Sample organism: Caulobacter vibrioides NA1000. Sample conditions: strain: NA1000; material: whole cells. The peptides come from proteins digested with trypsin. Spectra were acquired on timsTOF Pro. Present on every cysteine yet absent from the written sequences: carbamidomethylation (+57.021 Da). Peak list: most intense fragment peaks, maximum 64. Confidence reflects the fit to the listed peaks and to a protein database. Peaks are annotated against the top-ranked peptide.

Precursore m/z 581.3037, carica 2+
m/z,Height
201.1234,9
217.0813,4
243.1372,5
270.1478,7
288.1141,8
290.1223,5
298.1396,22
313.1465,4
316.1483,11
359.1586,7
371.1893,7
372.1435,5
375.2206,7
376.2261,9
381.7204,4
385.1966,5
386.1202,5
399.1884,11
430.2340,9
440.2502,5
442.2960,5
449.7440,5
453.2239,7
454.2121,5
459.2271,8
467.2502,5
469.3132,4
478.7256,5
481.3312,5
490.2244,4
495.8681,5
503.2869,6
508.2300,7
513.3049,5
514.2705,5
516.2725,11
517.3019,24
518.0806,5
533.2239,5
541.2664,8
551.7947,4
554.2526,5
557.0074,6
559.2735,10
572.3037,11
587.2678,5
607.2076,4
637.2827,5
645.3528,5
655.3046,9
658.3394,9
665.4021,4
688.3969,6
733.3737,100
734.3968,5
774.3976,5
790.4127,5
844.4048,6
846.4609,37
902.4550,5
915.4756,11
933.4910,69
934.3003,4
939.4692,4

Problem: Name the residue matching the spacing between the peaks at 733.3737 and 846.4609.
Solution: The spacing comes out at 113.0872. That corresponds to leucine or isoleucine (L/I), residue mass 113.0841.

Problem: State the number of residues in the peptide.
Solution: The peptide is 11 residues long.

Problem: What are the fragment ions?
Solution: 375.2206 [y3], 517.3019 [y5], 733.3737 [y7], 846.4609 [y8], 933.4910 [y9], 467.2502 [y9 2+], 316.1483 [b3], 516.2725 [b5], 915.4756 [y9-H2O], 298.1396 [b3-H2O], 201.1234 [a2], 572.3037 [precursor-H2O 2+], 217.0813 [int(SE)], 359.1586 [int(SEAA)]

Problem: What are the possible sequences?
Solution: DLSLSEAAVEK
Match probability: 99%
Runners-up: -

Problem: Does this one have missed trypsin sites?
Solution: No, none.

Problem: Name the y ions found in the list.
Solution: y3, y5, y7, y8 and y9.

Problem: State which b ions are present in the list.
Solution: b3 and b5.